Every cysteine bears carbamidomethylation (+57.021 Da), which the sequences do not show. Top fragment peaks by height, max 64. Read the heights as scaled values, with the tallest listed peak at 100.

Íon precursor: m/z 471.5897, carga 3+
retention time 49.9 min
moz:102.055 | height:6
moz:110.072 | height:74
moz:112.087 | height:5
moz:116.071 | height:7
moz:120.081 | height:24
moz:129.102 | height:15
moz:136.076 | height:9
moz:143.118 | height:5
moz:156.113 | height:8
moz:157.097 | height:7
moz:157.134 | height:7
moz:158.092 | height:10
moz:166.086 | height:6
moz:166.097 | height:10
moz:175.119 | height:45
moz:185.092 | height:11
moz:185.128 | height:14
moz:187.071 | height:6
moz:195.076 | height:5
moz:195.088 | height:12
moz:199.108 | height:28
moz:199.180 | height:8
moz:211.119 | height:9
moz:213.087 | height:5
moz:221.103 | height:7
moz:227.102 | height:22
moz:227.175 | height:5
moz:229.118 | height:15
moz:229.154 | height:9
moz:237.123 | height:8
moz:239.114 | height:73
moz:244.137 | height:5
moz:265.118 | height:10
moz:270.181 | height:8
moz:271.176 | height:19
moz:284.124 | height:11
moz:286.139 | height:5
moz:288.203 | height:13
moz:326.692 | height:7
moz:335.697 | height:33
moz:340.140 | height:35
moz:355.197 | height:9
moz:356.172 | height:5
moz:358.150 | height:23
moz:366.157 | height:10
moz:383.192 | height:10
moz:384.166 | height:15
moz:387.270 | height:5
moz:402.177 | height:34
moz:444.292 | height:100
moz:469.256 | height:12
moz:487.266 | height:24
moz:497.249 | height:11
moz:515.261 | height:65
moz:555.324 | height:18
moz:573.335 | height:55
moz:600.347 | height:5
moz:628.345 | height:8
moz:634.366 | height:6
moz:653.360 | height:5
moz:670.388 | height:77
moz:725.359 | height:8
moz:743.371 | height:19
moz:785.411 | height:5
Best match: HTYIIDPEGVLR
Reliability: very strong
Also possible: none
Formula: C64H101N17O19 | Calculated mass: 1411.7460 Da | Bonds covered: 10 of 11 | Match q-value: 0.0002 | Protein: thioredoxin-dependent peroxiredoxin (Synpcc7942_0642, Q31QJ5) | Observed mass: 1411.747 Da | Residues whose order the peaks leave open: H1-T2
Explained peaks:
moz:102.055 | height:6 | label:E immonium
moz:110.072 | height:74 | label:H immonium
moz:112.087 | height:5 | label:R-NH3 immonium
moz:116.071 | height:7 | label:n/a
moz:120.081 | height:24 | label:n/a
moz:129.102 | height:15 | label:internal-GV-CO
moz:136.076 | height:9 | label:Y immonium
moz:143.118 | height:5 | label:n/a
moz:156.113 | height:8 | label:n/a
moz:157.097 | height:7 | label:internal-GV
moz:157.134 | height:7 | label:n/a
moz:158.092 | height:10 | label:y1-NH3
moz:166.086 | height:6 | label:n/a
moz:166.097 | height:10 | label:n/a
moz:175.119 | height:45 | label:y1
moz:185.092 | height:11 | label:internal-DP-CO
moz:185.128 | height:14 | label:n/a
moz:187.071 | height:6 | label:internal-EG
moz:195.076 | height:5 | label:n/a
moz:195.088 | height:12 | label:n/a
moz:199.108 | height:28 | label:internal-PE-CO
moz:199.180 | height:8 | label:internal-II-CO
moz:211.119 | height:9 | label:a2
moz:213.087 | height:5 | label:internal-DP
moz:221.103 | height:7 | label:b2-H2O
moz:227.102 | height:22 | label:internal-PE
moz:227.175 | height:5 | label:internal-II
moz:229.118 | height:15 | label:internal-ID
moz:229.154 | height:9 | label:n/a
moz:237.123 | height:8 | label:internal-TY-CO
moz:239.114 | height:73 | label:b2
moz:244.137 | height:5 | label:n/a
moz:265.118 | height:10 | label:internal-TY
moz:270.181 | height:8 | label:internal-GVL
moz:271.176 | height:19 | label:y2-NH3
moz:284.124 | height:11 | label:internal-PEG
moz:286.139 | height:5 | label:internal-EGV
moz:288.203 | height:13 | label:y2
moz:326.692 | height:7 | label:y6-H2O++
moz:335.697 | height:33 | label:y6++
moz:340.140 | height:35 | label:n/a
moz:355.197 | height:9 | label:n/a
moz:356.172 | height:5 | label:n/a
moz:358.150 | height:23 | label:n/a
moz:366.157 | height:10 | label:n/a
moz:383.192 | height:10 | label:internal-PEGV
moz:384.166 | height:15 | label:b3-H2O
moz:387.270 | height:5 | label:y3
moz:402.177 | height:34 | label:b3
moz:444.292 | height:100 | label:y4
moz:469.256 | height:12 | label:n/a
moz:487.266 | height:24 | label:a4
moz:497.249 | height:11 | label:b4-H2O
moz:515.261 | height:65 | label:b4
moz:555.324 | height:18 | label:y5-H2O
moz:573.335 | height:55 | label:y5
moz:600.347 | height:5 | label:a5
moz:628.345 | height:8 | label:b5
moz:634.366 | height:6 | label:n/a
moz:653.360 | height:5 | label:y6-NH3
moz:670.388 | height:77 | label:y6
moz:725.359 | height:8 | label:b6-H2O
moz:743.371 | height:19 | label:b6
moz:785.411 | height:5 | label:y7

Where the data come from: organism=Synechococcus elongatus PCC 7942 = FACHB-805. Sample conditions: strain: PCC 7942; material: isolated thylakoid membranes; genotype: wild type; medium: BG11; treatment: growth light (40 µmol photons m-2 s-1); time: 14 days. Digestion protease: trypsin. The mass spectrometer was Q Exactive.